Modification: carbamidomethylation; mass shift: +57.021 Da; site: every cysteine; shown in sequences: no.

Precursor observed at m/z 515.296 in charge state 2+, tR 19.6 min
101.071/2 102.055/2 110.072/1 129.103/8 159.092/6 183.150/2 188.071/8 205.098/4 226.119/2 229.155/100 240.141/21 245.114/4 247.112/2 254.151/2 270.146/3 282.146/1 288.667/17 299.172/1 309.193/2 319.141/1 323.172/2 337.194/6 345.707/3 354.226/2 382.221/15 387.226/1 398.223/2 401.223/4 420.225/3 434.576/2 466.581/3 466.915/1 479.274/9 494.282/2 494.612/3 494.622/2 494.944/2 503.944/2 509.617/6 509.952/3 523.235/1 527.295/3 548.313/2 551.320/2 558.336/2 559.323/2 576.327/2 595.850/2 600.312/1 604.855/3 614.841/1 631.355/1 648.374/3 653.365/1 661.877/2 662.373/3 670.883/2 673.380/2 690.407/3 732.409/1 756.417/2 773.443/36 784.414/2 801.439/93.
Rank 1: RPGAPPPQPL, 0.99
Theoretical neutral mass: 1028.5767 Da; Taxon: Homo sapiens; Peptide ends: one end was not made by the enzyme
Annotated peaks: {"229.155": "y2", "551.320": "y5", "648.374": "y6", "382.221": "b4", "479.274": "b5", "240.141": "b5 2+", "576.327": "b6", "288.667": "b6 2+", "673.380": "b7", "337.194": "b7 2+", "801.439": "b8", "401.223": "b8 2+", "784.414": "b8-NH3", "354.226": "a4", "773.443": "a8", "226.119": "internal PQ", "323.172": "internal PPQ", "420.225": "internal PPPQ", "101.071": "imm(Q)"}

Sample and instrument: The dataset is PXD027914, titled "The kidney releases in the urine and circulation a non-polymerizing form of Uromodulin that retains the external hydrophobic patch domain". Organism(s): Homo sapiens. Conditions of this sample: method: Orbitrap Fusion Lumos, chymotrypsin digest, EThcD. Protease used: chymotrypsin. MS/MS fragmentation: HCD.